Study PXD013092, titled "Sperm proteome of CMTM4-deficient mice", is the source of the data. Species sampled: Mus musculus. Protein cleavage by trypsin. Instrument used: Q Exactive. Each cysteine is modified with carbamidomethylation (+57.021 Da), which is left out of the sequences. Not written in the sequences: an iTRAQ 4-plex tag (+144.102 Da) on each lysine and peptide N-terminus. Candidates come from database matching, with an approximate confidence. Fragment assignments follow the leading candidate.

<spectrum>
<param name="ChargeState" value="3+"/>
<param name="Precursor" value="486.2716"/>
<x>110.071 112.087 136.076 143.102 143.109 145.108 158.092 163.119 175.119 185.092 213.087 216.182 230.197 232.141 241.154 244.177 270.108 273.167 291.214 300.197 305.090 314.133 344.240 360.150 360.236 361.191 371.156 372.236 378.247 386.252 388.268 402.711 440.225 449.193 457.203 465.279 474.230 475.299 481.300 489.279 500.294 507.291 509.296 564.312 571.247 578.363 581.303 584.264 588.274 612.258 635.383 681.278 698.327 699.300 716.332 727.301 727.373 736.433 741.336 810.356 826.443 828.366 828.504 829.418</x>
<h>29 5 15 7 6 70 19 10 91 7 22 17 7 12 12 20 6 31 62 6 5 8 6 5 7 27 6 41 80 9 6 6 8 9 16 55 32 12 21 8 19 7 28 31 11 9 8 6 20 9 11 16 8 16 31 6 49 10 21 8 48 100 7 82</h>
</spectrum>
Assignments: y1 +K 291.214 | y2 +S 378.247 | y3 +S 465.279 | y4 +I 578.363 | y5 +G 635.383 | y6 +T 736.433 | b1 +Q 273.167 | b2 +V 372.236 | b3 +H 509.296 | b5++ +PD 361.191 | b7++ +TG 440.225 | y2-H2O 360.236 | b6-H2O++ 402.711 | a2 344.240 | a3 481.300 | int PDT 314.133 | int PDTG 371.156 | imm H 110.071 | tag ion 145.108
Proposed sequence: QVHPDTGISSK
Confidence in the match: 99%
Chemical formula: C57[13C]6H105N17[15N]2O20 | Calculated mass: 1455.7925 Da | Explained intensity: 37% | Backbone bonds with an ion: 9 of 10 | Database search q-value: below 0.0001 | Measured neutral mass: 1455.793 Da